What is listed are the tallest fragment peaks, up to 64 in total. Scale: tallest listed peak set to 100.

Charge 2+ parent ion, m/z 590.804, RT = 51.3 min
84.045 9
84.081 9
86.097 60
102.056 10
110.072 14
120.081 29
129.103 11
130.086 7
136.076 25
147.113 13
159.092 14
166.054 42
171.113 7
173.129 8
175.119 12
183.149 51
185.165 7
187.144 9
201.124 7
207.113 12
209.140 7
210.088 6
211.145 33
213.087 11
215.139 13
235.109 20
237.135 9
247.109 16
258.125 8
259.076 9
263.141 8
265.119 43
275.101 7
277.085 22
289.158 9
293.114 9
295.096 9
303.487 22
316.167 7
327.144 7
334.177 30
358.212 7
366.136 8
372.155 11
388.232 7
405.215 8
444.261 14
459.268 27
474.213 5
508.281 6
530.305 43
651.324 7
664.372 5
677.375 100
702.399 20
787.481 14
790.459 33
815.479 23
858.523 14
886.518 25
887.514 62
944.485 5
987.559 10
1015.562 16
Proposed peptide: ERGVFLLAEM[+15.9949]
Confidence in the match: 0.35
Alternative assignments: n/a
Identified fragments: 86.097 (Imm-L/I) | 166.054 (y(1)) | 120.081 (Imm-F) | 886.518 (b(8)) | 815.479 (b(7)) | 277.085 (y(2)-H2O) | 702.399 (b(6)) | 1015.562 (b(9)) | 858.523 (a(8)) | 787.481 (a(7)) | 987.559 (a(9)) | 102.056 (a(1)) | 295.096 (y(2)) | 84.045 (Imm-E-H2O) | 366.136 (y(3)) | 508.281 (b(9)²⁺)

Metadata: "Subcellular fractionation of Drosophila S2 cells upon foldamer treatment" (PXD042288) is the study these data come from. Species of origin: Drosophila melanogaster. The study examines how synthetic foldamers that mimic double-stranded DNA affect the chromatin-bound proteome, with a focus on interference with the origin recognition complex. Drosophila cells were grown with 10 µM foldamer or without foldamer for 48 h, then separated into subcellular fractions for proteomic comparison. Sample conditions: material: cultured cells; medium: Schneider's Drosophila medium; time: 48 h. Cleavage enzyme: trypsin. The fragmentation method was HCD, and the measurements were made on Q Exactive HF.